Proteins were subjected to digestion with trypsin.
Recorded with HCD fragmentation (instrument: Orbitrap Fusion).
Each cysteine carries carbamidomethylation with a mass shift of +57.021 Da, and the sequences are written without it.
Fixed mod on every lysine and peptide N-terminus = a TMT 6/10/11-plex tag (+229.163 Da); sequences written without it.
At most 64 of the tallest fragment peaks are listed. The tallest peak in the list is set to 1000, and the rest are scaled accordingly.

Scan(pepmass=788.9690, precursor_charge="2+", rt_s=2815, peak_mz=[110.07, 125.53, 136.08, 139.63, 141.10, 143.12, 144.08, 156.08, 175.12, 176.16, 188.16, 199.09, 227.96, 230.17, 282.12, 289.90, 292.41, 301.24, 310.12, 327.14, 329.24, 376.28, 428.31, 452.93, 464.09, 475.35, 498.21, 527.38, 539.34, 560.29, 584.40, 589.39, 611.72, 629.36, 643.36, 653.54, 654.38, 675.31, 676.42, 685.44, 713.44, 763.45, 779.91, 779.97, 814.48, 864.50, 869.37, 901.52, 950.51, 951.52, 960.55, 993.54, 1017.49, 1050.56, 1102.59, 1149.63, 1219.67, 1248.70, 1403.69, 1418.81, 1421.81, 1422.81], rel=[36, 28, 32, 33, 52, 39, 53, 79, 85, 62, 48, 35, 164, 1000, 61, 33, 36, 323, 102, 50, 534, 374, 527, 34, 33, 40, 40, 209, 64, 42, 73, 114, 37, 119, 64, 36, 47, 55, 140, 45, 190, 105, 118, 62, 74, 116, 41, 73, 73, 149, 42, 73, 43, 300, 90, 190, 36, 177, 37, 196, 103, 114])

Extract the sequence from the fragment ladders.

The neutral mass of the precursor (m/z 788.9690, 2+) is 1575.923 Da.

Reading from the C-terminal end, the y series starts at water plus a proton (19.018):
y1 376.28: +357.26 = K(+229.16)
y2 475.35: +99.07 = V
y3 589.39: +114.04 = N
y4 676.42: +87.03 = S
y5 763.45: +87.03 = S
y6 864.50: +101.05 = T
y7 993.54: +129.04 = E
y8 1050.56: +57.02 = G
y9 1149.63: +99.07 = V
y10 1248.70: +99.07 = V
From the final y ion to the whole peptide (MH+): 328.23 = V with the terminal +229.16

From a start of one proton (1.007), the b ions read from the N-terminal end:
b1 329.24: +328.23 = V with the terminal +229.16
b2 428.31: +99.07 = V
b3 527.38: +99.07 = V
b4 584.40: +57.02 = G
b5 713.44: +129.04 = E
b6 814.48: +101.04 = T
b7 901.52: +87.04 = S
b9 1102.59: +201.07 = tentatively N + S, order unknown
End of the b ladder to MH+ - H2O: 456.33 = tentatively K(+229.16) + V, order unknown

Record: peptide VVVGETSSNVK, matched; mass 1575.924 Da, calculated.

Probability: 0.99
Peak annotations: 376.28 y1, 475.35 y2, 589.39 y3, 676.42 y4, 763.45 y5, 864.50 y6, 993.54 y7, 1050.56 y8, 1149.63 y9, 1248.70 y10, 329.24 b1, 428.31 b2, 527.38 b3, 584.40 b4, 713.44 b5, 814.48 b6, 901.52 b7, 1102.59 b9, 301.24 a1, 685.44 a5, 779.97 parent-H2O^2, 230.17 intact tag